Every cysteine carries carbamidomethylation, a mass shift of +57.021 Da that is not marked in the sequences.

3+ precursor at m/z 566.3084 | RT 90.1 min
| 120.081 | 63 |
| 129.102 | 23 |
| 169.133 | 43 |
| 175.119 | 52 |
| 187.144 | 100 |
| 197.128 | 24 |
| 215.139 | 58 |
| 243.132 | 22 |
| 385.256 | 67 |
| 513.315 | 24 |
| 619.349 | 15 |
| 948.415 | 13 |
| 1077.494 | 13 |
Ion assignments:
y1: 175.119
y3: 385.256
y4: 513.315
b2: 215.139
b2-H2O: 197.128
a2: 187.144
internal-LE: 243.132
Possible peptides:
* TILELEEENIQPLR (confidence 90%)
PTMs: none; Chemical formula: C74H125N19O26; Calculated mass: 1695.9043 Da; Error: -0.6 ppm; Matched intensity: 67%; Bonds covered: 4 of 13; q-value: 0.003; Measured neutral mass: 1695.903 Da

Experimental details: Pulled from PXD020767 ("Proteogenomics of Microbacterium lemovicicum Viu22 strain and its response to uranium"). Taxonomy: Microbacterium sp. LEw-1055. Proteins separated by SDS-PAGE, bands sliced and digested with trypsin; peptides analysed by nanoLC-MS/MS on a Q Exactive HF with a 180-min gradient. Sample conditions: strain: Viu22. The digest was prepared with trypsin. Analysis was carried out on Q Exactive HF.